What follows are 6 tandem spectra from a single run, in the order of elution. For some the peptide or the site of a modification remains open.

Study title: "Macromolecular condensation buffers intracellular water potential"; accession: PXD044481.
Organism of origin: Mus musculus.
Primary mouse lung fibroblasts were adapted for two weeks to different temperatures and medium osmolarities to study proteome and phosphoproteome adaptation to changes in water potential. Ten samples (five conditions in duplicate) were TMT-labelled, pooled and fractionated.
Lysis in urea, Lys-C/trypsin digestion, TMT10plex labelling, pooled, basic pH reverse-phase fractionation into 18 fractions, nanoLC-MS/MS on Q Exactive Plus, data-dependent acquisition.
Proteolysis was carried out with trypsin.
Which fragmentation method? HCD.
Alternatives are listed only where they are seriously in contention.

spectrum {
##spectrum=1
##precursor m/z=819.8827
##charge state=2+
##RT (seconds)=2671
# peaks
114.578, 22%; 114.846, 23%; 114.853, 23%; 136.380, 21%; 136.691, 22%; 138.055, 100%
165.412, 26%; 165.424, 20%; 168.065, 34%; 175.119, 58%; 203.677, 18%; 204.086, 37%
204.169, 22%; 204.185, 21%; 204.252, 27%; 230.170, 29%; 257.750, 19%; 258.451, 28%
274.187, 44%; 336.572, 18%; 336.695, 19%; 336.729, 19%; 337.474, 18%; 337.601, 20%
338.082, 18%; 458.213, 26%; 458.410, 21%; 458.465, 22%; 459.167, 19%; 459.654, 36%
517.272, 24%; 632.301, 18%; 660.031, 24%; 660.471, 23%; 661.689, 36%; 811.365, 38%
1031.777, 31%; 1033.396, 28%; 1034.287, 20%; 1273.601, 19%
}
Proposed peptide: (+229.16)-RC(+57.02)VMDDDNEVR with an M+1 precursor
Posterior probability: 0.60
Ions assigned: 175.119 [y1], 230.170 [cleaved tag], 274.187 [y2], 517.272 [y4], 632.301 [y5]

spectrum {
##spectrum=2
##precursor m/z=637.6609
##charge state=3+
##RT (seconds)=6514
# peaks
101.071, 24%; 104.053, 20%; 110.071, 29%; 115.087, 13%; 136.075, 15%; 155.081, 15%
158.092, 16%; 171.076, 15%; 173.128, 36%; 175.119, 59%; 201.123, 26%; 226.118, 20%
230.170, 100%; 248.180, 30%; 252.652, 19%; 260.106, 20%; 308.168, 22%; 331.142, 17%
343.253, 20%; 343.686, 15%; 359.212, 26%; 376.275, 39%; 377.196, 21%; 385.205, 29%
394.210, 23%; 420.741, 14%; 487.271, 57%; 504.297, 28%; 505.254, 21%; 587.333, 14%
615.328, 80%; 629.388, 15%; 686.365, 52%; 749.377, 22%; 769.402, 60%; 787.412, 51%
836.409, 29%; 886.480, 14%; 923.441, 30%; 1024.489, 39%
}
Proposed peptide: (+229.16)-EQQATVTSSIMQAMR with an M+1 precursor
Posterior probability: 0.99
Species: Mus musculus
Ions assigned: 101.071 [imm. Q], 104.053 [imm. M], 158.092 [y1-NH3], 173.128 [int TV-CO], 175.119 [y1], 201.123 [int TV], 230.170 [cleaved tag], 260.106 [int MQ], 331.142 [int MQA], 359.212 [b1], 377.196 [y3], 487.271 [b2], 505.254 [y4], 587.333 [a3], 615.328 [b3], 686.365 [b4], 749.377 [y6], 769.402 [b5-H2O], 787.412 [b5], 836.409 [y7], 886.480 [b6], 923.441 [y8], 1024.489 [y9]

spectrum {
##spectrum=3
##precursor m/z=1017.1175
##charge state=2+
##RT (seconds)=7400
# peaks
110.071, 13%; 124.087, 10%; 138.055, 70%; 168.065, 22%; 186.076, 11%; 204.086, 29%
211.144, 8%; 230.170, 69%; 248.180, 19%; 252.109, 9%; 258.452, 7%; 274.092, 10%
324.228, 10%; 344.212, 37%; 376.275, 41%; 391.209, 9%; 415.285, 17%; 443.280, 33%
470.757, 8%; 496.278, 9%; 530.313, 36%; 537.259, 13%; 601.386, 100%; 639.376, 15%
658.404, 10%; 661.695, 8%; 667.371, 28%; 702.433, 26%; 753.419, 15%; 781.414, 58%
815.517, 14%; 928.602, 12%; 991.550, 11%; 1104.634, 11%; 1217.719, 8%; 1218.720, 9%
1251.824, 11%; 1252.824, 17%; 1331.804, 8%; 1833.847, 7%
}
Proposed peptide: (+229.16)-NVSHNPLLLLTPQK(+229.16) with an M+1 precursor
Posterior probability: 0.99
Species: Mus musculus
Ions assigned: 110.071 [imm. H], 211.144 [int PL], 230.170 [cleaved tag], 252.109 [int HN], 324.228 [int PLL], 344.212 [b1], 376.275 [y1], 415.285 [a2], 443.280 [b2], 496.278 [b7++], 530.313 [b3], 601.386 [y3], 639.376 [a4], 667.371 [b4], 702.433 [y4], 753.419 [a5], 781.414 [b5], 815.517 [y5], 928.602 [y6], 991.550 [b7], 1104.634 [b8], 1217.719 [b9], 1218.720 [b9 isotope], 1251.824 [y9], 1252.824 [y9 isotope]

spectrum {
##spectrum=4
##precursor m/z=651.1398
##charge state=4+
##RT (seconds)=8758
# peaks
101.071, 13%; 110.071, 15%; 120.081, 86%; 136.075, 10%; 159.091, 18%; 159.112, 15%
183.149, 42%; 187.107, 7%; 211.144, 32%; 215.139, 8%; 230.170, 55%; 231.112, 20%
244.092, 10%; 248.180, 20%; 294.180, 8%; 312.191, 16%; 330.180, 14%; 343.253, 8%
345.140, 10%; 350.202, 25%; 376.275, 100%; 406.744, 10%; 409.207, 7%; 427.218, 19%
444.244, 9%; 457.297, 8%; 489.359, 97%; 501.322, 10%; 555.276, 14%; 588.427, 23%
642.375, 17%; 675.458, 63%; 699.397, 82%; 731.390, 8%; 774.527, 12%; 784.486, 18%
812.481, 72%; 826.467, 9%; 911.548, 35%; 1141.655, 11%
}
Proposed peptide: (+229.16)-LNGQGLVFTLPLTDQVSVIK(+229.16) with an M+1 precursor
Posterior probability: 0.98
Species: Mus musculus
Ions assigned: 101.071 [imm. Q], 120.081 [imm. F], 159.112 [int VS-CO], 183.149 [int LP-CO], 187.107 [int VS], 211.144 [int LP], 215.139 [int TL], 230.170 [cleaved tag], 244.092 [int DQ], 294.180 [int TLP-H2O], 312.191 [int TLP], 343.253 [b1], 345.140 [int TDQ], 376.275 [y1], 427.218 [int PLTD], 457.297 [b2], 489.359 [y2], 555.276 [int PLTDQ], 588.427 [y3], 642.375 [b4], 675.458 [y4], 699.397 [b5], 774.527 [y5], 784.486 [a6], 812.481 [b6], 911.548 [b7], 1141.655 [b9-H2O]

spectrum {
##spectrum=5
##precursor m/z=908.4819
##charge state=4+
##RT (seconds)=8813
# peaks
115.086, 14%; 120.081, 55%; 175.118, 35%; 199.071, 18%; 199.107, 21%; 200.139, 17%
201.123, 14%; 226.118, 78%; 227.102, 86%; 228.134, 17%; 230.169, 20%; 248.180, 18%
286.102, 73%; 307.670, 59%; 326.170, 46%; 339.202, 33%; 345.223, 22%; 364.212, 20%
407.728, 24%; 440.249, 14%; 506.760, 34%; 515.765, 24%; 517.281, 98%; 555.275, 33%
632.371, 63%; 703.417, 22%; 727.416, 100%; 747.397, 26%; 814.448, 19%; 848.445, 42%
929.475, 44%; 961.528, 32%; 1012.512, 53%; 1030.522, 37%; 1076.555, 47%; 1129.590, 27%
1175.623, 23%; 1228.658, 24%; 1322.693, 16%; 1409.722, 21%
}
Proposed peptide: (+229.16)-ESAPISDTVVPEVPQLTDLSFVDITDSSIGLR with an M+1 precursor
Posterior probability: 0.98
Species: Mus musculus
Ions assigned: 120.081 [imm. F], 175.118 [y1], 199.107 [int PE-CO], 201.123 [int IS], 226.118 [int PQ], 227.102 [int PE], 230.169 [cleaved tag], 326.170 [int VPE], 339.202 [int PQL], 345.223 [y3], 440.249 [int PQLT], 517.281 [b3], 555.275 [int PQLTD], 632.371 [y6], 727.416 [b5], 747.397 [y7], 814.448 [b6], 848.445 [y8], 929.475 [b7], 961.528 [y9], 1012.512 [b8-H2O], 1030.522 [b8], 1076.555 [y10], 1129.590 [b9], 1175.623 [y11], 1228.658 [b10], 1322.693 [y12], 1409.722 [y13]

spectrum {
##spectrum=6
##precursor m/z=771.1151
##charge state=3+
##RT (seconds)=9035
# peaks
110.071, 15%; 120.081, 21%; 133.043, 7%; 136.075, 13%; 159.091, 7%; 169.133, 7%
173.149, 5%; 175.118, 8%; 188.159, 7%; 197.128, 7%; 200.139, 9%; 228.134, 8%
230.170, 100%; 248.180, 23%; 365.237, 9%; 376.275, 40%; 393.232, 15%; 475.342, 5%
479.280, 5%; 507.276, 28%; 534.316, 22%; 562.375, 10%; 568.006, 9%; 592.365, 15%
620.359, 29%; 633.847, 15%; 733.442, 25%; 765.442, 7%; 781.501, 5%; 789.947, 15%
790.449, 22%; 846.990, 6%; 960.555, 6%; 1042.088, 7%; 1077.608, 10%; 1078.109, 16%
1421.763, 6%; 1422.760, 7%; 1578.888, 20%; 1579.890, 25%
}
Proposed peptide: (+229.16)-YNIIPVLSDILQESVK(+229.16) + a sodium ion in place of a proton (+21.982 Da) (site open)
Posterior probability: 0.40
Ions assigned: 136.075 [imm. Y], 230.170 [cleaved tag], 365.237 [a1], 376.275 [y1], 393.232 [b1], 475.342 [y2], 479.280 [a2], 507.276 [b2], 562.375 [y3], 592.365 [a3], 620.359 [b3], 733.442 [b4], 765.442 [parent-NH3+++], 789.947 [y12++], 790.449 [y12++ isotope], 1578.888 [y12], 1579.890 [y12 isotope]